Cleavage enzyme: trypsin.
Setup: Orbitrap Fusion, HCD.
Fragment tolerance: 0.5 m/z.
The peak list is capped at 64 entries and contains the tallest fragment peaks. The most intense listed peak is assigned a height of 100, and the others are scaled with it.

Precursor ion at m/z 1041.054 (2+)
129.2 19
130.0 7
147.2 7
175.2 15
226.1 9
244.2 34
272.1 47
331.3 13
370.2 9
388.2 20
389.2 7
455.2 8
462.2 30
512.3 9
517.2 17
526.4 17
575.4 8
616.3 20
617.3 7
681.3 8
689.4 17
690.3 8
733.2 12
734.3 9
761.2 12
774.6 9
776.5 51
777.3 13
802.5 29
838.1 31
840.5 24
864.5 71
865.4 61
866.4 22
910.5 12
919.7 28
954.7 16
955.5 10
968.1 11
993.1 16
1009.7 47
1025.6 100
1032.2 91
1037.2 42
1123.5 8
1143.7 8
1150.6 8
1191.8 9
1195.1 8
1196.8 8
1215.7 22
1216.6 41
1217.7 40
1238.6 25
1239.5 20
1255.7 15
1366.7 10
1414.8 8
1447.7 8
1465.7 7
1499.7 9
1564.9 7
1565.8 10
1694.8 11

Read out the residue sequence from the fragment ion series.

For the precursor at m/z 1041.054 in charge state 2+, the neutral mass is 2080.093 Da.

Take water plus a proton (19.018) as the start and read the y series from the C-terminus:
y1 147.2: +128.2 = K/Q
y2 244.2: +97.0 = P
y3 331.3: +87.1 = S
y4 388.2: +56.9 = G
y5 517.2: +129.0 = E
y6 616.3: +99.1 = V
Step from the final y ion to the whole peptide (MH+): 1464.8 = residues not identified by this step

The b series is read from the N-terminus and starts from a proton (1.007):
b ion 455.2: +454.2 = residues not identified by this step
b ion 526.4: +71.2 = A
b ion 689.4: +163.0 = Y
b ion 802.5: +113.1 = L/I
b ion 1123.5: +321.0 = residues not identified by this step
b ion 1238.6: +115.1 = D
b ion 1366.7: +128.1 = K/Q
b ion 1465.7: +99.0 = V
b ion 1564.9: +99.2 = V

That gives [gap 454.2]AYL[gap 321.0]D(K/Q)VVEGSP(K/Q); these steps do not settle the rest. Mass does not tell L from I, so L stands for either.

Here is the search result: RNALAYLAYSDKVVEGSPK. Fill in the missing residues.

454.2 = RNAL (calculated 454.265)
321.0 = AYS (calculated 321.132)
The whole peptide comes to 2080.095 Da, against 2080.093 measured.

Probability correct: 0.99
Fragment assignments: 1032.2 = prec-H2O++ | 244.2 = y_2+ | 802.5 = b_7+ | 919.7 = b_17++ | 1238.6 = b_11+ | 1239.5 = b_11+ 13C | 616.3 = y_6+ | 388.2 = y_4+ | 129.2 = a_1+ or y_1-H2O+ | 526.4 = b_5+ | 517.2 = y_5+ | 689.4 = b_6+ | 331.3 = y_3+ | 968.1 = b_18++ | 1366.7 = b_12+ | 226.1 = y_2-H2O+ | 370.2 = y_4-H2O+ | 1123.5 = b_10+ | 1447.7 = b_13-H2O+ | 690.3 = b_6+ 13C | 455.2 = b_4+ | 147.2 = y_1+ | 1564.9 = b_14+ | 1465.7 = b_13+ | 389.2 = y_4+ 13C | 617.3 = y_6+ 13C